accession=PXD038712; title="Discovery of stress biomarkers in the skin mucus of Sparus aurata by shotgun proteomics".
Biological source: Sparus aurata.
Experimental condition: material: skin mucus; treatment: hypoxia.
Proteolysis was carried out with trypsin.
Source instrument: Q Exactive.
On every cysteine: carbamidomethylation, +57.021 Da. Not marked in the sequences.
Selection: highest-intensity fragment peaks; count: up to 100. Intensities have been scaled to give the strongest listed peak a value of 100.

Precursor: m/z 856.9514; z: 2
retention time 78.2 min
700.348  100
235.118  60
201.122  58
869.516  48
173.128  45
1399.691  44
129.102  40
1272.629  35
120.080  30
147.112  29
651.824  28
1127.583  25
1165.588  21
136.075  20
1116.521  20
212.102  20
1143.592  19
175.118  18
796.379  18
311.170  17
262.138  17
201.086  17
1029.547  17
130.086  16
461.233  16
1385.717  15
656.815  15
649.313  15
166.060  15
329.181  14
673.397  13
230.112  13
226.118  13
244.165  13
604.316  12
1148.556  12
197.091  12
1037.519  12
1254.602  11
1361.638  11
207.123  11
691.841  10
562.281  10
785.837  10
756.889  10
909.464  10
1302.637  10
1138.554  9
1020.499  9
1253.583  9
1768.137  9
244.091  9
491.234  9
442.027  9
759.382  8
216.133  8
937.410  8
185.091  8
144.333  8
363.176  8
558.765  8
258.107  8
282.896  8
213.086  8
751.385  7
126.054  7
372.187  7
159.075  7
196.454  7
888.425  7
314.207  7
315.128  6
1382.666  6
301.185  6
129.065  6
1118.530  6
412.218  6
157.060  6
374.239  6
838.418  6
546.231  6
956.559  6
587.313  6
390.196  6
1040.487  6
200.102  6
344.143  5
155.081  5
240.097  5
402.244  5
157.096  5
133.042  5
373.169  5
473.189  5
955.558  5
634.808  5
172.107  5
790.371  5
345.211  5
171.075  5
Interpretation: SIIPHQQLFSTAQDK
Estimated probability: 99%
Alternative assignments: n/a
Mods: none
Formula: C76H121N21O24
Calculated mass: 1711.8893 Da
Precursor error: -0.6 ppm
Explained intensity: 45%
Bond coverage: 13 of 14
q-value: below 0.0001
Protein's organism: Sparus aurata
Neutral mass: 1711.888 Da
Residues the ladder does not order: S1-I2
Interpreted peaks: F immonium (120.080), y1-H2O (129.102), y1-NH3 (130.086), y1 (147.112), a2 (173.128), b2 (201.122), y2 (262.138), b3 (314.207), int AQD (315.128), int PHQ (363.176), y3-H2O (372.187), y3-NH3 (373.169), y3 (390.196), y4 (461.233), int PHQQ (491.234), y5 (562.281), int PHQQL (604.316), y6 (649.313), y11++ (651.824), y12-NH3++ (691.841), y12++ (700.348), int PHQQLF (751.385), y13++ (756.889), y7 (796.379), y8 (909.464), y9-NH3 (1020.499), y9 (1037.519), y10-NH3 (1148.556), y10 (1165.588), y11 (1302.637), y12-NH3 (1382.666), y12 (1399.691)